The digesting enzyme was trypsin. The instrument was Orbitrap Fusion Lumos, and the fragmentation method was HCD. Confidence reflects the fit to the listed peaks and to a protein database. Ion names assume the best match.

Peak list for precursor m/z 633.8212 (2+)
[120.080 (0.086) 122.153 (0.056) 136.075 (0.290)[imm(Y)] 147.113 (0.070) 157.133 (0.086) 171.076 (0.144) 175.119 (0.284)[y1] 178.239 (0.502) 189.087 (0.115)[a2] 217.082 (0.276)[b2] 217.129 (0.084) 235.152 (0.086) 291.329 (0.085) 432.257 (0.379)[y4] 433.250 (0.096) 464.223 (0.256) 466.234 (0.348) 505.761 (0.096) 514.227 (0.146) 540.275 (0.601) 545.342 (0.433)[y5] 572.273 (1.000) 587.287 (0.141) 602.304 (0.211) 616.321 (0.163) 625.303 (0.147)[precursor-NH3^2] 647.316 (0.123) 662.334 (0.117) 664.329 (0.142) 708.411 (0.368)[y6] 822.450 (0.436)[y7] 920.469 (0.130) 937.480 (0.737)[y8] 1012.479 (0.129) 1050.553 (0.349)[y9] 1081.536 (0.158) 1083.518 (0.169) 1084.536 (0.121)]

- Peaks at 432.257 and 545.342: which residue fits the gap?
  The spacing comes out at 113.085. That corresponds to leucine or isoleucine (L/I), residue mass 113.084.

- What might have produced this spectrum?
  {"TDLDNYLSGLR": "99%"}